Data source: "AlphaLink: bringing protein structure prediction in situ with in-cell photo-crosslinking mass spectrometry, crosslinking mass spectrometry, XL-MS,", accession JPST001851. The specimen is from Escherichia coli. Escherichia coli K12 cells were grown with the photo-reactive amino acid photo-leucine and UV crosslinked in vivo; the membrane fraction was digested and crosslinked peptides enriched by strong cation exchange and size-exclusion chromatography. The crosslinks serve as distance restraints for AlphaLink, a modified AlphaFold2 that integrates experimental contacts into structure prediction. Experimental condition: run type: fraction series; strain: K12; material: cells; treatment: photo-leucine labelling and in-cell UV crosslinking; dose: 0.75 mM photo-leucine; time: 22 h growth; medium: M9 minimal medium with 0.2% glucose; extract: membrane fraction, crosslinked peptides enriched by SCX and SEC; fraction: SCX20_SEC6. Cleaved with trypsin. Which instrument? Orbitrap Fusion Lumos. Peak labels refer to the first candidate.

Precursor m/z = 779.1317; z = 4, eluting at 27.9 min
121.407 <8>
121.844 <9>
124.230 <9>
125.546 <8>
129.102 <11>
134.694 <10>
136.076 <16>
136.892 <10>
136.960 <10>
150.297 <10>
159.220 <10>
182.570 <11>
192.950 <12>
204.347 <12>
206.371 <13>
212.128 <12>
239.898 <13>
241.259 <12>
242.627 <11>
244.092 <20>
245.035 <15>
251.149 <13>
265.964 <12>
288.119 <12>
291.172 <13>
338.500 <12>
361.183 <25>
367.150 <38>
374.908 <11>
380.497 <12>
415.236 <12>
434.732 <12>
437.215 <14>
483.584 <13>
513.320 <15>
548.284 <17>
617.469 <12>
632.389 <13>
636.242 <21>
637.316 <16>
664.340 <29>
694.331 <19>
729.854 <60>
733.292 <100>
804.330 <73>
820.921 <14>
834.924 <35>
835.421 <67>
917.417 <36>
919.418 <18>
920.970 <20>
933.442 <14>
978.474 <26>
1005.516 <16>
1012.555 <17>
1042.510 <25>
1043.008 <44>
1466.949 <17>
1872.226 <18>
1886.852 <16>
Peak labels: 244.092 int QD; 288.119 int TAD; 361.183 y3; 367.150 y6++; 636.242 y5; 694.331 b11++; 729.854 b12++; 733.292 y6; 804.330 y7; 834.924 b14++; 835.421 b14++ iso1; 917.417 y8; 920.970 b16++; 978.474 b17++; 1042.510 b18++; 1043.008 b18++ iso1
Ranking:
- KNQLEVM[Oxidation]REQDAPITADQLLAPC[Carbamidomethyl]DGER (0.90)
Elemental formula: C128H213N39O47S2; Calculated mass: 3112.4917 Da; Explained intensity: 52%; Cleavages seen: 11 of 26; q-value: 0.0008; Source protein: Malate synthase A (aceB, P08997); Location: 387-413